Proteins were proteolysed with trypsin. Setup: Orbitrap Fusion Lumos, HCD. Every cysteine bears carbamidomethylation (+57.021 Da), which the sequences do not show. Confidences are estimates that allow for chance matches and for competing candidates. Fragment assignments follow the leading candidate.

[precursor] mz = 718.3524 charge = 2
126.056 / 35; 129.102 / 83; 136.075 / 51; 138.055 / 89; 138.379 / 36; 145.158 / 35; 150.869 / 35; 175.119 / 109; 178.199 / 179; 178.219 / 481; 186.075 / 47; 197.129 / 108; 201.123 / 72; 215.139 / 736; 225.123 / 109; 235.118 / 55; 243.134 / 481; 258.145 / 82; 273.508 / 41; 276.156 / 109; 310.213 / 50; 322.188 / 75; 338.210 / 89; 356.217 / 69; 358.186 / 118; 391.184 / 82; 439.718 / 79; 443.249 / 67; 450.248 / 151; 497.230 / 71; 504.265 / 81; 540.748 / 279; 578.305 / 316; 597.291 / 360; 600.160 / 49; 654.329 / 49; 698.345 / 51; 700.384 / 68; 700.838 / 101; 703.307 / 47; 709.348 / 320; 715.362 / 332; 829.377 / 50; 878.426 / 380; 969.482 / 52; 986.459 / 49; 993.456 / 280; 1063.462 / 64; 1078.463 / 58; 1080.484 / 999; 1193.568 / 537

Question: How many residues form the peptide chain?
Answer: A total of 11 residues.

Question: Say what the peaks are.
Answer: y1 +R = 175.119 | y2 +F = 322.188 | y3 +Q = 450.248 | y4 +Q = 578.305 | y5 +H = 715.362 | y5^2 = 358.186 | y6 +Y = 878.426 | y6^2 = 439.718 | y7 +D = 993.456 | y7^2 = 497.230 | y8 +S = 1080.484 | y8^2 = 540.748 | y9 +I = 1193.568 | y9^2 = 597.291 | b2 +EI = 243.134 | b3 +I = 356.217 | b4 +S = 443.249 | b8 = 986.459 | y5-17 = 698.345 | y8-17 = 1063.462 | b2-18 = 225.123 | b3-18 = 338.210 | a2 = 215.139 | parent-18^2 = 709.348 | internal IS = 201.123 | imm Y = 136.075

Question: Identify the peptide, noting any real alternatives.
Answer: EIISDYHQQFR [very strong, 99%]

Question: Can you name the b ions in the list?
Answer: b2, b3, b4 and b8.

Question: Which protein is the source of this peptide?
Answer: Apolipoprotein B-100 (APOB, F7CEU1), residues 4478 to 4488 (other genes whose proteins hold it: 1).

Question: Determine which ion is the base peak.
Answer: You are looking at y8 at m/z 1080.484, which corresponds to the last 8 residues (SDYHQQFR), charge 1+.